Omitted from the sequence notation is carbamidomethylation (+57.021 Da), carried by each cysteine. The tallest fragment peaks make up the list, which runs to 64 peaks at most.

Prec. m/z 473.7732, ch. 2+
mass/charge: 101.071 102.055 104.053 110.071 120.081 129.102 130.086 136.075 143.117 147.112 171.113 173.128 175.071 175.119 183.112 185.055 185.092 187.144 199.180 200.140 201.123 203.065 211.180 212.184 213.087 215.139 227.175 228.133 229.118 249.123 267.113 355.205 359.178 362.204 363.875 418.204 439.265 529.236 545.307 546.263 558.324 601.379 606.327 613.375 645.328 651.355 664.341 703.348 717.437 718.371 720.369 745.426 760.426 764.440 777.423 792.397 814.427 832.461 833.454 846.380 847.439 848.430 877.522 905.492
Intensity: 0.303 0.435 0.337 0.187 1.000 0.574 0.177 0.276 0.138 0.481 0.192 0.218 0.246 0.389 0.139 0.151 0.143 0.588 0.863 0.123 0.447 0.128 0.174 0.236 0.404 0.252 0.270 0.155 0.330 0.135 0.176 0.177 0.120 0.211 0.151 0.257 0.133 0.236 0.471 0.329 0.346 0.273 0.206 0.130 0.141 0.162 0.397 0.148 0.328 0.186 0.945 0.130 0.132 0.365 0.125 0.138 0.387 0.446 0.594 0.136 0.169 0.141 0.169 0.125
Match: ILNMLNTK
Confidence: 99%
PTMs: none
Theoretical neutral mass: 945.5317 Da
Mass error: +0.1 ppm
Intensity explained: 27%
Observed mass: 945.532 Da
Order not shown by the fragments: M4-L5, N6-T7
Identified fragments:
  720.369 y_6
  199.180 a_2
  833.454 y_7
  129.102 y_1-H2O
  147.112 y_1
  104.053 imm(M)
  227.175 b_2
  362.204 y_3
  606.327 y_5
  130.086 y_1-NH3
  703.348 y_6-NH3

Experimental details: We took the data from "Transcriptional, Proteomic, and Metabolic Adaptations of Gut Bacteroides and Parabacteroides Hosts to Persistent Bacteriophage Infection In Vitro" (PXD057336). Pellets and lyophilized supernatants were lysed in SDS/TEAB, reduced with DTT, alkylated with IAA and trypsin-digested on S-Trap columns. 1D nanoLC-MS/MS ran on a 75 cm C18 column with a 140 min gradient on an Orbitrap Exploris 480, top-15 DDA. enzyme=trypsin. Acquired on Orbitrap Exploris 480 with HCD.